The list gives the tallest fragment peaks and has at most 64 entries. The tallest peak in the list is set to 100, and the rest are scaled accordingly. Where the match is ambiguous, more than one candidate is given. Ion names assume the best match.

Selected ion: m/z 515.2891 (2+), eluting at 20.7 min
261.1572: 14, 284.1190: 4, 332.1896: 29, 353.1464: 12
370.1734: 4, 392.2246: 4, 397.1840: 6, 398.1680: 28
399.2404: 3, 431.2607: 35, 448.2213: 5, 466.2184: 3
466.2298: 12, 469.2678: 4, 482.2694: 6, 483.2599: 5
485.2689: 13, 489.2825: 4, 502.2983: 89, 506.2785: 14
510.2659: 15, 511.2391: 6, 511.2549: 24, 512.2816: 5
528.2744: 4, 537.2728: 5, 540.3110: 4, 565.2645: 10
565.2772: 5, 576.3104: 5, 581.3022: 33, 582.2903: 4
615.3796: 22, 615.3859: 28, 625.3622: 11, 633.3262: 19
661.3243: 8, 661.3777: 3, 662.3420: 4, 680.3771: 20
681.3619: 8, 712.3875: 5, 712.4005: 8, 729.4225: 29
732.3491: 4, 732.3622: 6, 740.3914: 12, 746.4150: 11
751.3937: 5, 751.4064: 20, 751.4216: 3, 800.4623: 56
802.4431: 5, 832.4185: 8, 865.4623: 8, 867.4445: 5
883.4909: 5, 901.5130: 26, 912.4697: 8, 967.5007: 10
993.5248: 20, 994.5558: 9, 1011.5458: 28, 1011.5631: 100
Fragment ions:
mz,ion
261.1572,y2 +NK
332.1896,y3 +A
431.2607,y4 +V
502.2983,y5 +A
615.3796,y6 +I
729.4225,y7 +N
800.4623,y8 +A
901.5130,y9 +T
528.2744,b5
485.2689,y5-NH3
712.4005,y7-NH3
392.2246,y8-NH3++
883.4909,y9-H2O
284.1190,b3-NH3
397.1840,b4-H2O
398.1680,b4-NH3
510.2659,b5-H2O
511.2549,b5-NH3
581.3022,b6-H2O
582.2903,b6-NH3
680.3771,b7-H2O
681.3619,b7-NH3
751.4064,b8-H2O
865.4623,b9-H2O
506.2785,precursor-H2O++
Candidate: QTANIAVANK
Confidence: firm, 99%
PTMs: none; Calculated mass: 1028.5615 Da; Precursor mass error: +2.1 ppm; Intensity explained: 56%; Cleavages seen: 8 of 9; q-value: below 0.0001; Residues the ladder does not order: N9-K10

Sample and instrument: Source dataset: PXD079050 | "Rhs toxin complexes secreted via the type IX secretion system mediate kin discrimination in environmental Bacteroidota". The sample comes from Chryseobacterium nematophagum. Digest: trypsin. The measurements were made on timsTOF HT.